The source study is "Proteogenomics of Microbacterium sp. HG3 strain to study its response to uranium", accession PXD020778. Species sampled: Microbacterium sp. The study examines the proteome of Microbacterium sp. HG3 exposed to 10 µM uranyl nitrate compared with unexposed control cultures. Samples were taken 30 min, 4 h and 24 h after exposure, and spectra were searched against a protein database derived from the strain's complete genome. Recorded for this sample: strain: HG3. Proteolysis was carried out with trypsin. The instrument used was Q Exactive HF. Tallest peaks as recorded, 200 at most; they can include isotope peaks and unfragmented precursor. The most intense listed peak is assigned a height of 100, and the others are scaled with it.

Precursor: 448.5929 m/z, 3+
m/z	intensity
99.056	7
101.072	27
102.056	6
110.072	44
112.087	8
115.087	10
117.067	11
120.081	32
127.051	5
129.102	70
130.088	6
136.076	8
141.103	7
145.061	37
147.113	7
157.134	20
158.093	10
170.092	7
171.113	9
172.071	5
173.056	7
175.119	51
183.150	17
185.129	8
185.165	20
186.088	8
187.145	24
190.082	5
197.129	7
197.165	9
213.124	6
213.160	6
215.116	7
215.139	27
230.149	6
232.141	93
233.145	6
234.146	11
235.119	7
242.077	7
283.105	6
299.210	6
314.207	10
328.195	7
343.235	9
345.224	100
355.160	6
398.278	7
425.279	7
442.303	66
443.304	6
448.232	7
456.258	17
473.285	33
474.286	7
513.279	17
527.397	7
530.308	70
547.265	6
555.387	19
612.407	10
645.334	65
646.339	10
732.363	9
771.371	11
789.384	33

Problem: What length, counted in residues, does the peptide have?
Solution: Its length is 13 residues.

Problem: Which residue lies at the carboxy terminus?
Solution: Arginine, R.

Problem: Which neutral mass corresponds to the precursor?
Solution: (m/z − 1.00728) × 3 = 1342.757 Da.

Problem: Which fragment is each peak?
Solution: 175.119: y1, 232.141: y2, 345.224: y3, 473.285: y4, 530.308: y5, 645.334: y6, 732.363: y7, 789.384: y8, 230.149: b2, 343.235: b3, 442.303: b4, 555.387: b5, 612.407: b6, 158.093: y1-17, 215.116: y2-17, 328.195: y3-17, 456.258: y4-17, 513.279: y5-17, 771.371: y8-18, 213.124: b2-17, 425.279: b4-17, 117.067: internal-GS-28, 127.051: internal-GS-18, 145.061: internal-GS, 171.113: internal-LG, 173.056: internal-N(+0.98)G, 185.165: internal-LV-28, 186.088: internal-GQ, 187.145: internal-TL-28, 197.129: internal-TL-18, 213.160: internal-LV, 215.139: internal-TL, 314.207: internal-TLV, 101.072: imm Q, 112.087: imm R-17, 233.145: y2+i, 443.304: b4+i, 474.286: y4+i, 646.339: y6+i

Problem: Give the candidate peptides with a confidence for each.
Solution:
  KTLVLGSN(+0.98)GQLGR (near certain)

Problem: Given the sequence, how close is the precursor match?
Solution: Calculation gives m/z 448.5929, hence an error of 0.0 ppm.

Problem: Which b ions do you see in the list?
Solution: b2, b3, b4, b5 and b6.